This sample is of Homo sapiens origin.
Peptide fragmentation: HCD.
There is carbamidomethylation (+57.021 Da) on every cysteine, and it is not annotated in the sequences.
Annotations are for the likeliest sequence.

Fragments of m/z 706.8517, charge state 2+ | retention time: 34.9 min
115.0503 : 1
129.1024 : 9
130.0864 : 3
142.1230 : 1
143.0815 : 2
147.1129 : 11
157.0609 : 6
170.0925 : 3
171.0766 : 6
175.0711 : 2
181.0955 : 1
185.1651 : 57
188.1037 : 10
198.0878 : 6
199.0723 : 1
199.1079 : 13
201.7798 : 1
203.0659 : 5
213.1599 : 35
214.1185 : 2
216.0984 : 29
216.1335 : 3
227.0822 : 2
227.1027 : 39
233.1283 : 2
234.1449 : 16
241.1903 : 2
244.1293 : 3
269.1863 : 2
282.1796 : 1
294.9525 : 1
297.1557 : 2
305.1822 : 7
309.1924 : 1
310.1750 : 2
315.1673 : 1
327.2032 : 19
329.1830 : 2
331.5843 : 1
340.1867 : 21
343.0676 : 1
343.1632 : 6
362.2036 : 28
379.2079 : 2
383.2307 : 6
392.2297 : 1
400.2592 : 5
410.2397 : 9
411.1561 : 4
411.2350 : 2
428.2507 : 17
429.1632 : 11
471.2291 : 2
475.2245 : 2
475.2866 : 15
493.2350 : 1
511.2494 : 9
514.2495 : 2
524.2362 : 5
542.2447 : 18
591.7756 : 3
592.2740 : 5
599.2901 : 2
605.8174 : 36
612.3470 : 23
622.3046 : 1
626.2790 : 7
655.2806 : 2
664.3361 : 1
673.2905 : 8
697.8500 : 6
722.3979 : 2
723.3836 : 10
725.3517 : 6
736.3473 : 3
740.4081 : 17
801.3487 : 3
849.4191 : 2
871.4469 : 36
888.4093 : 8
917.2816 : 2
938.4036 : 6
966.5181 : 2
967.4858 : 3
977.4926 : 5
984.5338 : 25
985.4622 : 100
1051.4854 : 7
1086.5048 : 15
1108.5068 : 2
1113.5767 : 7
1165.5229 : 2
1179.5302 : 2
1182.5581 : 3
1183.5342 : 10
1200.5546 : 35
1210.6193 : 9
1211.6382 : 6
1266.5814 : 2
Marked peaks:
605.82 y11(2+)
871.45 y8
216.10 internal GAS
362.20 y4
984.53 y9
612.35 y6
340.19 internal PEL
542.24 b5
740.41 y7
234.14 y2
475.29 y5
429.16 b4
147.11 y1
723.38 y7-NH3
129.10 y1-H2O
1210.62 y11
673.29 b6
1051.49 b9
1113.58 y10
305.18 y3
198.09 internal GAS-H2O
938.40 b8
697.85 parent-H2O(2+)
524.24 b5-H2O
203.07 b2
411.16 b4-H2O
736.35 internal PELMQH
801.35 b7
216.13 y2-H2O
130.09 y1-NH3
329.18 internal LGAS
1179.53 b11
722.40 y7-H2O
379.21 internal QHL
1266.58 b12
599.29 internal PELMQ
1108.51 b10
655.28 b6-H2O
514.25 a5
175.07 a2
966.52 y9-H2O
471.23 internal PELM
Possible sequences:
* SDPELMQHLGASK (confidence 90%)
Modified residues: none; Monoisotopic mass: 1411.6766 Da; Source protein: GTP cyclohydrolase 1 feedback regulatory protein (GCHFR, P30047); Protein positions: 24-36; Species: Homo sapiens; Measured neutral mass: 1411.689 Da; Residues the ladder does not order: S1-D2